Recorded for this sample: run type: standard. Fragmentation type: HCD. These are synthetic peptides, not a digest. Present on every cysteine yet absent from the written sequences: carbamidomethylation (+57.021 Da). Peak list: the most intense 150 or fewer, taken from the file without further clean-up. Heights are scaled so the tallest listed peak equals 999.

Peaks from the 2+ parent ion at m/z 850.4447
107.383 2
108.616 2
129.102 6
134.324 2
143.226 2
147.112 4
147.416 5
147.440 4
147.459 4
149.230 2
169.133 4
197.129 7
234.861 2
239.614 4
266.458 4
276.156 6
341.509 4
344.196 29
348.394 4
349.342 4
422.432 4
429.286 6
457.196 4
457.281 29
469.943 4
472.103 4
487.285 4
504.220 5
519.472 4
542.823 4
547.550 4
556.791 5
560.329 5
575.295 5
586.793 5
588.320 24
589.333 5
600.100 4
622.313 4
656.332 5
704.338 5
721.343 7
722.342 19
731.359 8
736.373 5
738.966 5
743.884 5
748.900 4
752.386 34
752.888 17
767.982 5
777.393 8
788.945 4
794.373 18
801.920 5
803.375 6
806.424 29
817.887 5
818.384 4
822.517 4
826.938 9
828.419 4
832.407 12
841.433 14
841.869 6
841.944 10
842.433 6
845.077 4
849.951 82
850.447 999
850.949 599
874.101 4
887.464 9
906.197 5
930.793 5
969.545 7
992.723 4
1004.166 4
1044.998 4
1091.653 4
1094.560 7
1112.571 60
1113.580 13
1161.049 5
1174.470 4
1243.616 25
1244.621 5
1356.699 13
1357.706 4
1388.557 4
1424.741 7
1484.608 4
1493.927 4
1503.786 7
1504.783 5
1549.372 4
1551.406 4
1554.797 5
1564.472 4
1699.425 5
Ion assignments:
147.112  y1 +K
276.156  y2 +E
731.359  y6
887.464  y7 +R
1112.571  y9 +PQ
556.791  y9(2+)
1243.616  y10 +M
622.313  y10(2+)
1356.699  y11 +I
752.386  y12(2+) +F
801.920  y13(2+) +V
197.129  b2 +PV
344.196  b3 +F
457.281  b4 +I
588.320  b5 +M
969.545  b8 +PQR
1424.741  b12
777.393  b13(2+) +E
129.102  y1-H2O
1094.560  y9-H2O
169.133  a2
429.286  a4
560.329  a5
841.433  precursor-H2O(2+)
850.447  precursor(2+)
752.888  y12(2+) isotope
850.949  precursor(2+) isotope
1113.580  y9 isotope
1244.621  y10 isotope
1357.706  y11 isotope
Proposed sequence: PVFIMPQRPQTEEK (secure, 99%)
Mods: none; Elemental formula: C76H122N20O22S; Calculated mass: 1698.8763 Da; Backbone bonds with an ion: 9 of 13; Residues whose order the peaks leave open: P6-Q7, P9-E12